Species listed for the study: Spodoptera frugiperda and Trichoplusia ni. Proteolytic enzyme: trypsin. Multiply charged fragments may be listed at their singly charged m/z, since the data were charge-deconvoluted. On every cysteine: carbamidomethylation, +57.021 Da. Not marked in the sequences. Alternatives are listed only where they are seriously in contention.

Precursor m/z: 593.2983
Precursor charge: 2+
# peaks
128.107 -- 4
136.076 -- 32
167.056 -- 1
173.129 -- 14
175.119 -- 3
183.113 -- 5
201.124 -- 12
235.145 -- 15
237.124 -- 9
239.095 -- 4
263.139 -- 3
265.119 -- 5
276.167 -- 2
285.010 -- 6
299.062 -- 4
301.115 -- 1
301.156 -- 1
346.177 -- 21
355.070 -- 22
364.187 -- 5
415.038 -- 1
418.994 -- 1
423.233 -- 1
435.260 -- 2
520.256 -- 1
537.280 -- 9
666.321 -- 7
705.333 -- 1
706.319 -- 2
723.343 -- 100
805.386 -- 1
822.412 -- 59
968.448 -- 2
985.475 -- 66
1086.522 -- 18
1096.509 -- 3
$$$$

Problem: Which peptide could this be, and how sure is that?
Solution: VTYVGENFTR
Chance of being right: 0.99

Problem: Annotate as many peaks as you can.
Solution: 723.34 y6; 985.48 y8; 822.41 y7; 136.08 immonium Y; 346.18 b3-H2O; 1086.52 y9; 235.15 internal YV-CO; 173.13 a2; 201.12 b2; 537.28 y4; 237.12 internal TY-CO; 666.32 y5; 265.12 internal TY; 183.11 b2-H2O; 364.19 b3; 263.14 internal YV; 175.12 y1; 706.32 y6-NH3; 276.17 y2; 968.45 y8-NH3; 423.23 y3; 805.39 y7-NH3; 705.33 y6-H2O; 520.26 y4-NH3; 301.12 internal GEN